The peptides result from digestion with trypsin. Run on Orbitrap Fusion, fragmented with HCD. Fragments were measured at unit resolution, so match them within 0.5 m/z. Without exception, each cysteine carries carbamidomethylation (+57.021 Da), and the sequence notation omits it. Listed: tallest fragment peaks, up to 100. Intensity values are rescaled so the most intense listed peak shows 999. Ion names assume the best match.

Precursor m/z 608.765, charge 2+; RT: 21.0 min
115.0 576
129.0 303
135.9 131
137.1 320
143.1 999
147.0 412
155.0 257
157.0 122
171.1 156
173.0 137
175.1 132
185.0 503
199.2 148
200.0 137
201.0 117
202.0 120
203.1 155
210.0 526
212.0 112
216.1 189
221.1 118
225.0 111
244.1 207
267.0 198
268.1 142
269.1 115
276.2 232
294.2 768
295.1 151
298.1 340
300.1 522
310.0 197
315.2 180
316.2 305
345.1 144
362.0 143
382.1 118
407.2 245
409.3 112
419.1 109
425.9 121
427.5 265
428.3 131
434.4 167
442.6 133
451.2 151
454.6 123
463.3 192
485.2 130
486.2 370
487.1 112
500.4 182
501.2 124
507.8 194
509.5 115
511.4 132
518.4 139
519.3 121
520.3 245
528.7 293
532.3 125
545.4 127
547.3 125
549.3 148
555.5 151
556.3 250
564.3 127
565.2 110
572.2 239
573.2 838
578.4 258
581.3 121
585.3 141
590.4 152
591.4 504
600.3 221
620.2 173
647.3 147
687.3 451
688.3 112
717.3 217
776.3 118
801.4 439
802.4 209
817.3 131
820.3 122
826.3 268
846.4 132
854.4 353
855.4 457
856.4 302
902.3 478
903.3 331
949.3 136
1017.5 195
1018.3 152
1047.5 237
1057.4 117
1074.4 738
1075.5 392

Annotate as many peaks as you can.
143.1 = b2, 573.2 = y4, 1074.4 = y9, 115.0 = a2, 300.1 = y2, 185.0 = y1, 902.3 = y7, 687.3 = y5, 801.4 = y6, 1075.5 = y9 isotope, 486.2 = y3, 903.3 = y7 isotope, 802.4 = y6 isotope, 1017.5 = y8, 315.2 = b4, 1018.3 = y8 isotope, 200.0 = b3, 1057.4 = y9-NH3, 487.1 = y3 isotope, 688.3 = y5 isotope

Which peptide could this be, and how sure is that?
AAGDTNNSWDR(+10.01) (confidence 0.99)

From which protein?
Hydroxyacylglutathione hydrolase, cytoplasmic isozyme (GLO2, Q05584), residues 250 to 260.